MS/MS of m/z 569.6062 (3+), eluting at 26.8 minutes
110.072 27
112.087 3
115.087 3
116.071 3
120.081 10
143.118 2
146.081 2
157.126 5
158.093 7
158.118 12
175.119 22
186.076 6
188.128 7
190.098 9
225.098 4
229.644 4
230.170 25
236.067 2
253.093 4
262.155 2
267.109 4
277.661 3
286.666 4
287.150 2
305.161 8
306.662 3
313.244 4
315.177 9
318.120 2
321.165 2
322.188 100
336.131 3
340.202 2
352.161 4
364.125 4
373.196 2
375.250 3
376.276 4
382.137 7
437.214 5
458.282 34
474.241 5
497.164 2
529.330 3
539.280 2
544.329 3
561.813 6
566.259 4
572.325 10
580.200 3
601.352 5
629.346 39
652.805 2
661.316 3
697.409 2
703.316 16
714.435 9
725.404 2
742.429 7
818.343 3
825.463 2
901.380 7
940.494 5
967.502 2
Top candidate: (tmt)-K(succ)NGLM(ox)DHEDFR - 0.90
Calculated monoisotopic mass: 1705.7933 Da
Precursor mass error: +2.0 ppm
Intensity explained: 79%
Backbone bonds with an ion: 10 of 10
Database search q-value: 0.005
Source protein: Alpha-actinin-2 (Actn2, Q9JI91)
Taxon: Mus musculus
Neutral mass: 1705.797 Da
Assignments:
110.072 27 H immonium
112.087 3 R-NH3 immonium
115.087 3 ?
116.071 3 ?
120.081 10 F immonium
143.118 2 ?
146.081 2 ?
157.126 5 ?
158.093 7 y1-NH3
158.118 12 ?
175.119 22 y1
186.076 6 ?
188.128 7 ?
190.098 9 ?
225.098 4 internal DH-CO
229.644 4 b1²⁺
230.170 25 cleaved tag
236.067 2 ?
253.093 4 internal DH
262.155 2 ?
267.109 4 internal HE
277.661 3 b2-H2O²⁺
286.666 4 b2²⁺
287.150 2 ?
305.161 8 y2-NH3
306.662 3 b3-NH3²⁺
313.244 4 ?
315.177 9 b3²⁺
318.120 2 ?
321.165 2 ?
322.188 100 y2
336.131 3 ?
340.202 2 ?
352.161 4 y5²⁺
364.125 4 internal DHE-H2O
373.196 2 ?
375.250 3 ?
376.276 4 ?
382.137 7 internal DHE
437.214 5 y3
458.282 34 b1
474.241 5 ?
497.164 2 internal DHED
529.330 3 ?
539.280 2 ?
544.329 3 a2
561.813 6 ?
566.259 4 y4
572.325 10 b2
580.200 3 ?
601.352 5 a3
629.346 39 b3
652.805 2 ?
661.316 3 ?
697.409 2 ?
703.316 16 y5
714.435 9 a4
725.404 2 b4-NH3
742.429 7 b4
818.343 3 y6
825.463 2 b5-CH4SO
901.380 7 y7-CH4SO
940.494 5 b6-CH4SO
967.502 2 ?

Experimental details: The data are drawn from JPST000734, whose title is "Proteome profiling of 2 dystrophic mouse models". Organism: Mus musculus. Experimental condition: strain: C57BL/6 background; material: tibialis anterior muscle; health: mixed: healthy and Duchenne muscular dystrophy models; time: 80 weeks of age; multiplexed genotypes: wild type, mdx, mdx52 (3 mice each); fraction: IEF fraction 33. enzyme=trypsin. Tandem mass spectra were obtained on Q Exactive by means of HCD fragmentation.